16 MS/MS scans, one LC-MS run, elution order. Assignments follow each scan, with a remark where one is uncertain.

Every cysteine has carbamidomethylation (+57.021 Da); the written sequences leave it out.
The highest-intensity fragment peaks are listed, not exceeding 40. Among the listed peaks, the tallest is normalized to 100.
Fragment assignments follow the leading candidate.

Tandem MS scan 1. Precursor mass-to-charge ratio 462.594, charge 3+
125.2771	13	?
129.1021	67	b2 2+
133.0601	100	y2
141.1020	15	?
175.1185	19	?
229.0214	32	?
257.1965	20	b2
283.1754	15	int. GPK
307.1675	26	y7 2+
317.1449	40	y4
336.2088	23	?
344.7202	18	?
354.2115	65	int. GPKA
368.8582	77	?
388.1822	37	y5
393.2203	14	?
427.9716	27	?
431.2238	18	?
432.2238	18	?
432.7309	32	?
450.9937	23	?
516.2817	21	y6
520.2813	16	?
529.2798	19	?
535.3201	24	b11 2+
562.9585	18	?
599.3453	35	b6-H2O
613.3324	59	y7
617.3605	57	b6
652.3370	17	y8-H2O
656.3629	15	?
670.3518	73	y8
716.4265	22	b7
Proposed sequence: KKTSATVGPKAPSGG
Posterior probability: 99%
Lower-ranked matches: n/a

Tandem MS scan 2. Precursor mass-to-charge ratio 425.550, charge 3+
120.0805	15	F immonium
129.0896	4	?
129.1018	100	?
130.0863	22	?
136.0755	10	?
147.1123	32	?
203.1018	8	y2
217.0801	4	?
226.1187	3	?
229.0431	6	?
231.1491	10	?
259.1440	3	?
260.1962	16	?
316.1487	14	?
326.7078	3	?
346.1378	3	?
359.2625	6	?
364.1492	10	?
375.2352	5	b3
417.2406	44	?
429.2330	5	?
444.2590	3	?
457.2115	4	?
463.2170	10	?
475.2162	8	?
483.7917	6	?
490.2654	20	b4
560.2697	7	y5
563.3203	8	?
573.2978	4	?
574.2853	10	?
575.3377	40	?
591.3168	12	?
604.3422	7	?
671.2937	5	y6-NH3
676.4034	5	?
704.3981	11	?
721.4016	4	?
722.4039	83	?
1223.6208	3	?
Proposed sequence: KVFDPQNDKPS
Posterior probability: 90%
Lower-ranked matches: n/a

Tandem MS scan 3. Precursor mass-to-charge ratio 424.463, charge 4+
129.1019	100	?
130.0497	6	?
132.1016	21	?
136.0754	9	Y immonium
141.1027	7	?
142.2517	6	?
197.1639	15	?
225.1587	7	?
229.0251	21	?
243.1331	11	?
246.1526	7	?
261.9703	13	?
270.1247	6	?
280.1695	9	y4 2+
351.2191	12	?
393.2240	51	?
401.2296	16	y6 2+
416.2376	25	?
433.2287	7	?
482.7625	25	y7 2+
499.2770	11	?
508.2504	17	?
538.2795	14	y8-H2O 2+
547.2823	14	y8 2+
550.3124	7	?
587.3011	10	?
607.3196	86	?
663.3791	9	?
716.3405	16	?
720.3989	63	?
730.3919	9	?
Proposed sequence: KEDQTEYLEERRV
Posterior probability: 90%
Lower-ranked matches: n/a

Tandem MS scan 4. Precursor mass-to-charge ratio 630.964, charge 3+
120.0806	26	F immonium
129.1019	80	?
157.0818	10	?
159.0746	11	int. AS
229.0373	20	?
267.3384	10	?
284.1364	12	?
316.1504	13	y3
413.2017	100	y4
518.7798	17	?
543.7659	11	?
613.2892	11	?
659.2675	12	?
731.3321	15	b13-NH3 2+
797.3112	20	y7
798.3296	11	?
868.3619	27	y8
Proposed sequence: KFVKDFSGNASCHPPEA
Posterior probability: 90%
Lower-ranked matches: n/a

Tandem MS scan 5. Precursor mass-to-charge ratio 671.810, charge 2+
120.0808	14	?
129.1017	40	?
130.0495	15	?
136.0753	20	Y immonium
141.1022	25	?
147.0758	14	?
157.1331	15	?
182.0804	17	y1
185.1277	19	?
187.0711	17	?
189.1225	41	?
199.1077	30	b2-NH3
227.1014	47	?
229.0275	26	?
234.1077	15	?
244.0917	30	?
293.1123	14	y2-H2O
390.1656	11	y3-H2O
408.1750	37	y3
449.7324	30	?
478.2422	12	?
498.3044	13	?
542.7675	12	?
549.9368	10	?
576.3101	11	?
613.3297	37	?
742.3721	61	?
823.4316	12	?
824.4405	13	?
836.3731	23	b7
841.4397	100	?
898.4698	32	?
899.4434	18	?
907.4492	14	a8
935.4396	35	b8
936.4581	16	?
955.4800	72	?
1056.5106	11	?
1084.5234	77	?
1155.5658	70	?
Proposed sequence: KSVQYDDVPEY
Posterior probability: 90%
Lower-ranked matches: n/a

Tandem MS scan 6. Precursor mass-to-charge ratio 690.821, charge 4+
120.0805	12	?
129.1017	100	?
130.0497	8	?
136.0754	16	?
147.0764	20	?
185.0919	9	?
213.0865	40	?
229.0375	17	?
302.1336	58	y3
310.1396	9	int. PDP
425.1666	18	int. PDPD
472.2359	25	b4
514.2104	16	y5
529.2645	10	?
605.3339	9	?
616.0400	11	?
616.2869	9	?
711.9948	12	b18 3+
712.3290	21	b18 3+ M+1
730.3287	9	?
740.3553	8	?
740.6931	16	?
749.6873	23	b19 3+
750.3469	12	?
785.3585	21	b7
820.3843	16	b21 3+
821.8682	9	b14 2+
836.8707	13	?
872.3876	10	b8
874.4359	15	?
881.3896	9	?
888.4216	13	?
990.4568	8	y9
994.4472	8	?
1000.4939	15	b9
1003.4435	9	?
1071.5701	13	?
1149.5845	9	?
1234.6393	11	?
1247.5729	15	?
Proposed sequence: KIDDPTDSKPEDWDKPEHIPDPDA
Posterior probability: 90%
Lower-ranked matches: n/a

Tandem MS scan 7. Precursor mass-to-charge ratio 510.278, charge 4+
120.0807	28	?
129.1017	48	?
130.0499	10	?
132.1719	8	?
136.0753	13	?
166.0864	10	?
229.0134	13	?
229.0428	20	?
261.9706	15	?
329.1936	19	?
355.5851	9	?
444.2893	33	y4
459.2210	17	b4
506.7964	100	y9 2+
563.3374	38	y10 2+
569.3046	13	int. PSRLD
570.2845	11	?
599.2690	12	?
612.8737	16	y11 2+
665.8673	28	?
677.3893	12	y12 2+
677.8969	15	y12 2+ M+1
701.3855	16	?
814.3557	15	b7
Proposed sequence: KNSEPEEVIPSRLDIRVG
Posterior probability: 90%
Lower-ranked matches: n/a

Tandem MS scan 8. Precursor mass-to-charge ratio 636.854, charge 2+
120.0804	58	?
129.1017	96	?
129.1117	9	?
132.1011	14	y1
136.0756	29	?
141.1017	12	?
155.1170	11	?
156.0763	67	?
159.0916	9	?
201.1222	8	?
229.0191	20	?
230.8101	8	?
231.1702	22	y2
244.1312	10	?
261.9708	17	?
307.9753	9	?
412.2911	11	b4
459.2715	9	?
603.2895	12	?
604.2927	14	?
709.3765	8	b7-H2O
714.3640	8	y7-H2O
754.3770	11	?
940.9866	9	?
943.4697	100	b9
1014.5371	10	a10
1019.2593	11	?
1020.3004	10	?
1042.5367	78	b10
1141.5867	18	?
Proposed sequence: KAVLEEGTDVVI
Posterior probability: 90%
Lower-ranked matches: n/a

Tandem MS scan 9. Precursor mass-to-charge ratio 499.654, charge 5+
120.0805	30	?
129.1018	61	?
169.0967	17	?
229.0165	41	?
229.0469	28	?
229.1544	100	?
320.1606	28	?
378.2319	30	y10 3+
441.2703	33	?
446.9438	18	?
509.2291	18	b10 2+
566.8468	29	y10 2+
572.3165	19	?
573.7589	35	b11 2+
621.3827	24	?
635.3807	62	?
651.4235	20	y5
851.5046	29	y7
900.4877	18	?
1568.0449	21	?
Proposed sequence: KDERGSAADSEESPAIEAIHLLR
Posterior probability: 60%
Lower-ranked matches: something unlisted [40%]

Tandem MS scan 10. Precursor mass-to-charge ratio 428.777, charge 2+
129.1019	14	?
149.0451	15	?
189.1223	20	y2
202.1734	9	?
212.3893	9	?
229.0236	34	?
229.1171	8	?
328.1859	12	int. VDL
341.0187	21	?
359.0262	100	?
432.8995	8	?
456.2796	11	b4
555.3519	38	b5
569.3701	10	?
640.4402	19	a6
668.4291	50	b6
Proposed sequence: KVDLVLLG
Posterior probability: 90%
Lower-ranked matches: n/a

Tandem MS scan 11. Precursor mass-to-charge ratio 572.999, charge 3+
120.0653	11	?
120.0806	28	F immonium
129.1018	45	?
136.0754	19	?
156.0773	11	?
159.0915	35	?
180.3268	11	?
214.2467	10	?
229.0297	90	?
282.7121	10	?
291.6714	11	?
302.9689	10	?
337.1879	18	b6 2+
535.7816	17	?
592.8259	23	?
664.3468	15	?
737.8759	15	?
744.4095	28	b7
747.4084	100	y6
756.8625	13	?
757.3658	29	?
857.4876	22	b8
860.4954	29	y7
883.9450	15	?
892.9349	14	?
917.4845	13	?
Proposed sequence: KLIGNM[Oxidation]ALLPIRSQF
Posterior probability: 90%
Lower-ranked matches: n/a

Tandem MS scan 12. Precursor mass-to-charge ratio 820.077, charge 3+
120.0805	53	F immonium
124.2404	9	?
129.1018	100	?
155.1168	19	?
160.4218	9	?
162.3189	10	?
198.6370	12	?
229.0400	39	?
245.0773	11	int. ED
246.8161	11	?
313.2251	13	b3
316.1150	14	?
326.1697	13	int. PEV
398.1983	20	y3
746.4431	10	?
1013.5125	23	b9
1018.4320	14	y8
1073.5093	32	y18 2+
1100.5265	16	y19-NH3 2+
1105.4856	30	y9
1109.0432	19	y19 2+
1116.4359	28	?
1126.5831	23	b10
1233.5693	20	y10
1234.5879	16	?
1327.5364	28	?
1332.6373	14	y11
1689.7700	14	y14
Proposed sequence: KLAPEVMEDLVKSTEFNEHEL
Posterior probability: 90%
Lower-ranked matches: n/a

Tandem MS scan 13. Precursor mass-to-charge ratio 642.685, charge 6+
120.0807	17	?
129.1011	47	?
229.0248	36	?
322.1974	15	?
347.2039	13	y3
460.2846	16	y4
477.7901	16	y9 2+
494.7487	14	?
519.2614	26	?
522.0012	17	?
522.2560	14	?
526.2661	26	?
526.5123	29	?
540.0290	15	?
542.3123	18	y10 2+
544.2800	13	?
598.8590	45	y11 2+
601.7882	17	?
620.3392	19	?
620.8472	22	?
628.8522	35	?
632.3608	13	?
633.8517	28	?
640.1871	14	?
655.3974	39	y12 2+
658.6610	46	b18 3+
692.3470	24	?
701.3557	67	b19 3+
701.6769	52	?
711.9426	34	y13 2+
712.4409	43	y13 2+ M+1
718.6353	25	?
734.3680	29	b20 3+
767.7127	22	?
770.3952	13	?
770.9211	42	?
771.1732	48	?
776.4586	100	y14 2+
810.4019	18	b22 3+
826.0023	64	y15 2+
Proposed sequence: KTRDGLTPLHCAARSGHDQVVELLLERGAPLLART
Posterior probability: 90%
Lower-ranked matches: n/a

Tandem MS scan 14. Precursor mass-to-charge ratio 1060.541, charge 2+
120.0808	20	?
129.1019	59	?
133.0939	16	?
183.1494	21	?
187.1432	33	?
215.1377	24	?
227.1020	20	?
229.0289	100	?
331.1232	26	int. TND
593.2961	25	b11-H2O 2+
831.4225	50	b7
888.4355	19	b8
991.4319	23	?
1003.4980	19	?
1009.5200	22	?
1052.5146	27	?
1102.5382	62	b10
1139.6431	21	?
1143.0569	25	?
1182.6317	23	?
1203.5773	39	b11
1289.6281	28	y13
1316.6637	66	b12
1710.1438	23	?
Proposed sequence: KM[Oxidation]LVDDIGDVTITNDGATIL
Posterior probability: 90%
Lower-ranked matches: n/a

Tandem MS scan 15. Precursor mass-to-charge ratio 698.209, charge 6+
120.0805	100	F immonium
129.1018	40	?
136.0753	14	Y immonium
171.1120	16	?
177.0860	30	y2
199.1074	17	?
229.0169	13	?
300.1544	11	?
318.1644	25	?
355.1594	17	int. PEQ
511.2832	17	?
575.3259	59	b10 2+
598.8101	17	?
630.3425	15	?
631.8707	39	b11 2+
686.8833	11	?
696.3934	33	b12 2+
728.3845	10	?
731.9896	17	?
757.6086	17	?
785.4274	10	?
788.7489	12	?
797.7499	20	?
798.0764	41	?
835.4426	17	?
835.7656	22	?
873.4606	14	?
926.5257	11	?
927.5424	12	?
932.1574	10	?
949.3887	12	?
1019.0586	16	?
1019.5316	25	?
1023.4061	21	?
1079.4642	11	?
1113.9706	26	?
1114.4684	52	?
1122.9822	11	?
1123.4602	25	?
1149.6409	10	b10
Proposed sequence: KHVPRAVFVDLEPTVIDEIRNGPYRQLFHPEQLITG
Posterior probability: 60%
Lower-ranked matches: something unlisted [40%]

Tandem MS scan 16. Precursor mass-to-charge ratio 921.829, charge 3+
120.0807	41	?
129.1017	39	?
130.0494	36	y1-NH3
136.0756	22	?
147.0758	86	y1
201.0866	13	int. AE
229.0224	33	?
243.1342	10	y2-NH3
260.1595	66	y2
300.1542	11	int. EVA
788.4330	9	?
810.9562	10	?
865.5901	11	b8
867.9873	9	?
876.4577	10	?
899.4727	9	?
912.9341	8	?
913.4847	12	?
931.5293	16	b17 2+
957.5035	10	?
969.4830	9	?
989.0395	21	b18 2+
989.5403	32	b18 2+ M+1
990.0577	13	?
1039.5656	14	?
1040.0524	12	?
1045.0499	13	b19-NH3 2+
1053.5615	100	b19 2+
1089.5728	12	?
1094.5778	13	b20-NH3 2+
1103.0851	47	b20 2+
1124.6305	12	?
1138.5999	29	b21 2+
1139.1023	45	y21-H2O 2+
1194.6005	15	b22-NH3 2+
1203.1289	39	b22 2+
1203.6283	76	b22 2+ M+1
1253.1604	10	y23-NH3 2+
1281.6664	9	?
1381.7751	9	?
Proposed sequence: KLLNLGLITESQAHTLEDEVAEVLQ
Posterior probability: 90%
Lower-ranked matches: n/a

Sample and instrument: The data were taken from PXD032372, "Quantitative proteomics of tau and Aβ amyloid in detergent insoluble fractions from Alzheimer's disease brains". Taxon: Homo sapiens. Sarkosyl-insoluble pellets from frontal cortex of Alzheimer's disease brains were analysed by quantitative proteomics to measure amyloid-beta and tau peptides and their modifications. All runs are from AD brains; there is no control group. Sample details: material: frontal cortex; clinical group: Alzheimer's disease. Digest: Lys-N. Which instrument and fragmentation? Orbitrap Eclipse and HCD.